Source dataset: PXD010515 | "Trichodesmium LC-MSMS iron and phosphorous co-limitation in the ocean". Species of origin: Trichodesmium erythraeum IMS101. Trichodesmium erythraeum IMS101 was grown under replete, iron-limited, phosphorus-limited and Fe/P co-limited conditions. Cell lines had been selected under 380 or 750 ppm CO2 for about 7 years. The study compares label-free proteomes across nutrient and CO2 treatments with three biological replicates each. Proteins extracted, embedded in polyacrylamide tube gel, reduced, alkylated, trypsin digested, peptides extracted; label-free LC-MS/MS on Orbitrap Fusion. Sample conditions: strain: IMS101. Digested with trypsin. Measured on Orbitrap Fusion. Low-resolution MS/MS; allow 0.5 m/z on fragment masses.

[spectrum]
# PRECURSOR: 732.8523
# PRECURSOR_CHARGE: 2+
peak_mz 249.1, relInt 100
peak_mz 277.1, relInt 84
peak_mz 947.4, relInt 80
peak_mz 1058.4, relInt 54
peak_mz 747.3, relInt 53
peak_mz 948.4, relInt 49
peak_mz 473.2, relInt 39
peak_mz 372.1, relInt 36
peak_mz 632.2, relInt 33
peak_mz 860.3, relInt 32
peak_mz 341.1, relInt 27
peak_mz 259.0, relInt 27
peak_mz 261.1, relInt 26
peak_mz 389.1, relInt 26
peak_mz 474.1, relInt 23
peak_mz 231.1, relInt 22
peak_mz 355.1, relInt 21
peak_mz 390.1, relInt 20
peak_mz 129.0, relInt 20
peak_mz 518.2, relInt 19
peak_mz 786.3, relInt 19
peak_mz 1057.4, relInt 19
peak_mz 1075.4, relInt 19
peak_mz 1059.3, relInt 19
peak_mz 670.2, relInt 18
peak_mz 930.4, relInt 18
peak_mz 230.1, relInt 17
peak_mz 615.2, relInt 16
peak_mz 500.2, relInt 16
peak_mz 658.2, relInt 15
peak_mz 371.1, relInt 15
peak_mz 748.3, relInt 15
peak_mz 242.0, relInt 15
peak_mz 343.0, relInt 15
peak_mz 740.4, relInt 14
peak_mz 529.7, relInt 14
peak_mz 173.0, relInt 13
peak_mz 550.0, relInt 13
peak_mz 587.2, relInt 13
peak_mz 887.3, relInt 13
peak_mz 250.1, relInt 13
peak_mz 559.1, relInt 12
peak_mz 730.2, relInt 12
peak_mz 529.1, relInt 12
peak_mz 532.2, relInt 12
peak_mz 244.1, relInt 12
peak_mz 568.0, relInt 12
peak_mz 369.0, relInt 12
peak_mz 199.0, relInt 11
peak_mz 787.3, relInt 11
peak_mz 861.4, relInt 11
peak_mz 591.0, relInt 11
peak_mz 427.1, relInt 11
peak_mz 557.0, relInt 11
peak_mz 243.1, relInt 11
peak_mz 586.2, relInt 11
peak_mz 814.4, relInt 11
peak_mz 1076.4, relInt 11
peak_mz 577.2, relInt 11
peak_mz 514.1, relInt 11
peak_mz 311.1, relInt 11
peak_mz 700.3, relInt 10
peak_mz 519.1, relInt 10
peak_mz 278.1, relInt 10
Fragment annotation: 249.1 [a2+]; 277.1 [b2+]; 947.4 [y8+]; 1058.4 [b9-H2O+ or y9-NH3+]; 747.3 [y6+]; 948.4 [y8+ isotope]; 372.1 [b3-H2O+]; 632.2 [y5+]; 860.3 [y7+]; 259.0 [b2-H2O+]; 261.1 [y2+]; 389.1 [y3+]; 390.1 [b3+]; 129.0 [y1-H2O+]; 518.2 [y4+ or b4+]; 1057.4 [y9-H2O+]; 1075.4 [y9+]; 930.4 [b8-NH3+ or y8-NH3+]; 615.2 [y5-NH3+]; 500.2 [b4-H2O+ or y4-H2O+]; 371.1 [y3-H2O+]; 748.3 [y6+ isotope]; 587.2 [b5-H2O+]; 244.1 [y2-NH3+]; 861.4 [y7+ isotope]; 577.2 [a5+]; 700.3 [b6-H2O+]
Peptide matches:
#1 EFIQSLDNEQNK [near certain]
Mass error: +0.6 ppm | Intensity explained: 61% | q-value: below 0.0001 | Organism: Trichodesmium erythraeum | Order taken from the database: E1-F2, N8-E9, N11-K12